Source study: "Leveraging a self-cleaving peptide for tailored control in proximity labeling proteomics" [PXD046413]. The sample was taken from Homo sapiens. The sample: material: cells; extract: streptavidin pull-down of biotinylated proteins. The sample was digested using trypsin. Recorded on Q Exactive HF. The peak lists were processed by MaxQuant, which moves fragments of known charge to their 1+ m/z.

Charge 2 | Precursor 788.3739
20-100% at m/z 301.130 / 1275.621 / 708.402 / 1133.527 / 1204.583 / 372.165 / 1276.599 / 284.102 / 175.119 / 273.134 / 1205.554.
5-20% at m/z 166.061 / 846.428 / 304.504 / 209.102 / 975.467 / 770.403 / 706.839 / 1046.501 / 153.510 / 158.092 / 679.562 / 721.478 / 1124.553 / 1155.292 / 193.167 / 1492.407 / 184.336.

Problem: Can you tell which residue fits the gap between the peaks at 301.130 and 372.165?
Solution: Gap of 71.035 observed, consistent with residue mass 71.037 for alanine (A).

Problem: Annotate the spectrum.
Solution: y1 175.119 | y7 846.428 | y8 975.467 | y9 1046.501 | y10 1133.527 | y11 1204.583 | y12 1275.621 | y13²⁺ 706.839 | b2 301.130 | b3 372.165 | y1-NH3 158.092 | a2 273.134 | internal-HA 209.102

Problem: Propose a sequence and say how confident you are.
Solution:
  YHAASAEEQATIER | 99%